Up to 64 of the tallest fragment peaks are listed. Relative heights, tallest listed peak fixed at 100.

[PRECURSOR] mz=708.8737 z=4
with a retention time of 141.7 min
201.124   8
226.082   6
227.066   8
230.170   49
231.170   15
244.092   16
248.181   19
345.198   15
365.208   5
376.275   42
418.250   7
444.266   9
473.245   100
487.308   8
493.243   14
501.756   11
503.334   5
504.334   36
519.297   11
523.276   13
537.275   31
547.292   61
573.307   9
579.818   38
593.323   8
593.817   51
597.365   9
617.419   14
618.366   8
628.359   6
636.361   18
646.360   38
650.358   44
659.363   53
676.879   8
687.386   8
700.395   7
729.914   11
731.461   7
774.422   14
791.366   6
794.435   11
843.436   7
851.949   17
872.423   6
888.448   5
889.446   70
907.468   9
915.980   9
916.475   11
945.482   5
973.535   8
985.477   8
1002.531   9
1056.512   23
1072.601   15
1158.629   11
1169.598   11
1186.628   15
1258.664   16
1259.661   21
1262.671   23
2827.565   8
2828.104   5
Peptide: [+229.1629]-TSEVQDLQDEVQRENTNLQK[+229.1629] - 99%
PTMs: a TMT 6/10/11-plex tag on the N-terminus and a TMT 6/10/11-plex tag on K20 | Elemental formula: C112[13C]8H200N32[15N]2O44 | Calculated monoisotopic mass: 2831.4667 Da | Bond coverage: 13 of 19 | From protein: Epidermal growth factor receptor substrate 15 (EPS15, P42566) | Location: 367-386 | Species: Homo sapiens | Precursor neutral mass: 2831.466 Da
Peak assignments: b6 889.446, b3 547.292, tag ion 230.170, y1 376.275, b4 646.360, y2 504.334, y12^2 851.949, y3 617.419, b5 774.422, a3 519.297, y13^2 13C 916.475, y11^2 794.435, y10^2 729.914, b7 1002.531, y13^2 915.980, y13-17^2 907.468, a4 618.366, y2-17 487.308, y12-17^2 843.436, y4 731.461, b2 418.250, b6-17 872.423

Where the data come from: Material from Homo sapiens was analysed. Conditions of this sample: material: lung tissue; clinical group: never-smoker lung adenocarcinoma without EGFR or ALK alteration; extract: tryptic peptides, high-pH reversed-phase fraction, global proteome; fraction: 15. Peptides were generated by digestion with trypsin. These are HCD spectra acquired on Q Exactive.